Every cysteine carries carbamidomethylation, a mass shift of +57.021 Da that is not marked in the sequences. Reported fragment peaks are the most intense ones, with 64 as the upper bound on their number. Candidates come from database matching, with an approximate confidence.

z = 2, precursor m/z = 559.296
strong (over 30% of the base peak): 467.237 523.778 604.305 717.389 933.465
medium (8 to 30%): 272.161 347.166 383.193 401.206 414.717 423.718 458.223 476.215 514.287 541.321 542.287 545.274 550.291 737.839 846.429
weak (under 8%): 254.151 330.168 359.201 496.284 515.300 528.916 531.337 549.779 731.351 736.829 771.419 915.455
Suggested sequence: ALSEIKEGDR
Est. probability: 0.99
Modifications: none; Chemical formula: C46H80N14O18; Calculated mass: 1116.5775 Da; Intensity explained: 83%; Organism: Myxococcus xanthus; Observed mass: 1116.577 Da; Residues whose order the peaks leave open: G8-R10
Ions assigned: b(3)-H2O (254.151), b(3) (272.161), internal LSE (330.168), y(3) (347.166), y(6)^2 (359.201), b(4)-H2O (383.193), b(4) (401.206), y(7)-H2O^2 (414.717), y(7)^2 (423.718), y(8)-H2O^2 (458.223), y(8)^2 (467.237), y(4) (476.215), b(5)-H2O (496.284), b(5) (514.287), y(9)^2 (523.778), p-H2O^2 (550.291), y(5) (604.305), y(6) (717.389), b(7) (771.419), y(7) (846.429), y(8)-H2O (915.455), y(8) (933.465)

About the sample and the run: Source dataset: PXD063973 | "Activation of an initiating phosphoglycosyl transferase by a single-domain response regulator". Biological source: Myxococcus xanthus DK 1622. Sample details: strain: DK1622 background; material: cells. The digestion used trypsin. Run on Orbitrap Exploris 480, fragmented with HCD.